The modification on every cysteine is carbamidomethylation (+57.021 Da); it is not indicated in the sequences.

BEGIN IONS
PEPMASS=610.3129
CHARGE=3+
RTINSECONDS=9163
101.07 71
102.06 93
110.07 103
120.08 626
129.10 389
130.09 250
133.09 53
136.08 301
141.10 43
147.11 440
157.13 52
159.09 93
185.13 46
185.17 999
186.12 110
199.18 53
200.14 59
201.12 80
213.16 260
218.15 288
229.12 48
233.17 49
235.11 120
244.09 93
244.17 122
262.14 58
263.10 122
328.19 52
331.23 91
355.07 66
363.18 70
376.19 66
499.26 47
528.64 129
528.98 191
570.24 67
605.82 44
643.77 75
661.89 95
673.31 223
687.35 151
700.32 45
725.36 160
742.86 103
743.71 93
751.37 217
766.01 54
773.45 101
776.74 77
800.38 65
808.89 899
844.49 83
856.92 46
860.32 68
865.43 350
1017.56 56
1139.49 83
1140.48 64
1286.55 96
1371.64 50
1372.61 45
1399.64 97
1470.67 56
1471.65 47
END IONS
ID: VLDQYEREGFNFLAK (firm)
Modified residues: none
Chemical formula: C84H125N21O25
Theoretical neutral mass: 1827.9155 Da
Precursor mass error: +0.7 ppm
Share of listed intensity explained: 65%
From protein: Ubiquitin-like modifier-activating enzyme ATG7 (ATG7, O95352)
Measured neutral mass: 1827.917 Da
Fragment matches:
a2 185.17
y13++ 808.89
immonium F 120.08
y1 147.11
y1-H2O 129.10
y14++ 865.43
immonium Y 136.08
y2 218.15
b2 213.16
y1-NH3 130.09
y12++ 751.37
y11++ 687.35
y12-NH3++ 742.86
int DQ 244.09
immonium E 102.06
y3 331.23
y2-NH3 201.12
immonium Q 101.07
y13-NH3++ 800.38
y2-H2O 200.14
b3 328.19
int LA-CO 157.13
int LD 229.12
int LA 185.13
y14-NH3++ 856.92
y10++ 605.82

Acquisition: The sample was prepared from Homo sapiens. Proteolytic enzyme: trypsin. Fragmentation = HCD.